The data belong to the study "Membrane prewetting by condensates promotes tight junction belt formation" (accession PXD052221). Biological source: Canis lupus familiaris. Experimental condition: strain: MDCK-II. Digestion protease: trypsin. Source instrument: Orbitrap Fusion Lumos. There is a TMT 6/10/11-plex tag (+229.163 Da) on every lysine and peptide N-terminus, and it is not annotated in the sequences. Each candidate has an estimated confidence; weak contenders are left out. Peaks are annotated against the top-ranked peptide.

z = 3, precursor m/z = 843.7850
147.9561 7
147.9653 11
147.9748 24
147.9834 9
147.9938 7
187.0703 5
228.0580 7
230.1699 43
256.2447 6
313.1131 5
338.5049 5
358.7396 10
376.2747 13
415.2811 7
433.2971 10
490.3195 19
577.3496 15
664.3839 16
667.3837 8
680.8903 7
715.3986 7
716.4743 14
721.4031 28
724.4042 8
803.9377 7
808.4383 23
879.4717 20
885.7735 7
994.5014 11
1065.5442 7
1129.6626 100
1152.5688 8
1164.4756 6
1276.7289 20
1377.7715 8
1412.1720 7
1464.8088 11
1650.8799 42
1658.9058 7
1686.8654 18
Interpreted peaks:
y1 +K: 376.2747
y2 +G: 433.2971
y3 +G: 490.3195
y4 +S: 577.3496
y5 +S: 664.3839
y6 +G: 721.4031
y7 +S: 808.4383
y8 +A: 879.4717
y9 +D: 994.5014
y10 +A: 1065.5442
y11 +S: 1152.5688
b2 +KE: 716.4743
b2^2: 358.7396
b3^2 +L: 415.2811
b7: 1129.6626
b8 +F: 1276.7289
b9 +T: 1377.7715
b10 +S: 1464.8088
b12 +AD: 1650.8799
int. AD: 187.0703
whole tag: 230.1699
Rank 1: KELAGGDFTSADASGSSGGK
Reliability: 0.99
Modifications: only the fixed ones | Theoretical neutral mass: 2528.3327 Da | Bond coverage: 15 of 19 | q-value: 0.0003 | From protein: Neurabin-1 (PPP1R9A, A0A8C0NJZ4) | Protein positions: 362-381 | Residues whose order the peaks leave open: K1-E2, A4-D7